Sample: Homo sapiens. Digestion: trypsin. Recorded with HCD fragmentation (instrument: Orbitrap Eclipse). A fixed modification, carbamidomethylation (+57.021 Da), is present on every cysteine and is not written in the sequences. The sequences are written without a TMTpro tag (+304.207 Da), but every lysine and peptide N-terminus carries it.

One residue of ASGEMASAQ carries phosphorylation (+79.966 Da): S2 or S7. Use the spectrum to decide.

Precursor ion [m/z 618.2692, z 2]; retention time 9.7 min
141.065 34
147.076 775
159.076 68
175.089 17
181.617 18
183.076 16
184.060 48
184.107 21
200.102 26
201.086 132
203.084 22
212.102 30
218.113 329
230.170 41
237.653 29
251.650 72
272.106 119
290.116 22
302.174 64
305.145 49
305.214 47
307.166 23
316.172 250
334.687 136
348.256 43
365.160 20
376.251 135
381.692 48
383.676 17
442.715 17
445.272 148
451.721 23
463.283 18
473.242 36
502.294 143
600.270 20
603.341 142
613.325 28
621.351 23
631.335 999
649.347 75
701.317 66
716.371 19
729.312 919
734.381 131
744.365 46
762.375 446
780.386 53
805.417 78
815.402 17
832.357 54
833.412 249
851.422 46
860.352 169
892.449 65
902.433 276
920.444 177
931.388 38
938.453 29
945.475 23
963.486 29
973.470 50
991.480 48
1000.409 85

A modification at S2 accounts for y3 at 305.145, b4 at 729.312 and b5 at 860.352, whereas one at S7 does not. The modified site is S2, giving AS(ph)GEMASAQ.

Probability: 99%
Fragment assignments: 141.07 (AS-H2O internal); 147.08 (y1); 159.08 (AS internal); 175.09 (MA-CO internal); 200.10 (y2-H2O); 201.09 (y2-NH3); 203.08 (MA internal); 218.11 (y2); 272.11 (MAS-H2O internal); 290.12 (MAS internal); 305.15 (y3); 305.21 (tag ion); 348.26 (a1); 376.25 (b1); 445.27 (b2-H3PO4); 502.29 (b3-H3PO4); 600.27 (b3); 631.34 (b4-H3PO4); 701.32 (a4); 729.31 (b4); 762.38 (b5-H3PO4); 832.36 (a5); 833.41 (b6-H3PO4); 860.35 (b5); 920.44 (b7-H3PO4); 931.39 (b6); 991.48 (b8-H3PO4); 1000.41 (b7-H2O)